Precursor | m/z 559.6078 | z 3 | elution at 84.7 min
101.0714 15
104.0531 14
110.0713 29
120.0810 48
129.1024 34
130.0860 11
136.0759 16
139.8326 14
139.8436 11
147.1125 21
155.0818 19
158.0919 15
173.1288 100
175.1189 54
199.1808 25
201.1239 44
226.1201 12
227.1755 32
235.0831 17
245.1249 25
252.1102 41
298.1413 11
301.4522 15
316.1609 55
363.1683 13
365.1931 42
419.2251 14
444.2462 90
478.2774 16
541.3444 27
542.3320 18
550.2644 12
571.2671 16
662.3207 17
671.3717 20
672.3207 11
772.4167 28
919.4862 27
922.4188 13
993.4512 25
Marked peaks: y1+ (175.12), Imm-H (110.07), y8+ (993.45), Imm-Y (136.08), b6+ (571.27), y1-NH3+ (158.09), y7+ (922.42), y5+ (672.32)
Sequence: TDPGLSIASYTHVC[+57.0215]R (prob. 90%)
Mods: carbamidomethylation on C14
Chemical formula: C71H113N21O24S
Theoretical neutral mass: 1675.7988 Da
Mass error: +1.6 ppm
Matched intensity: 17%
Neutral mass: 1675.802 Da

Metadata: In terms of species, the sample is from Sus scrofa domesticus. The proteins were cleaved with trypsin. Run on Q Exactive HF, fragmented with HCD.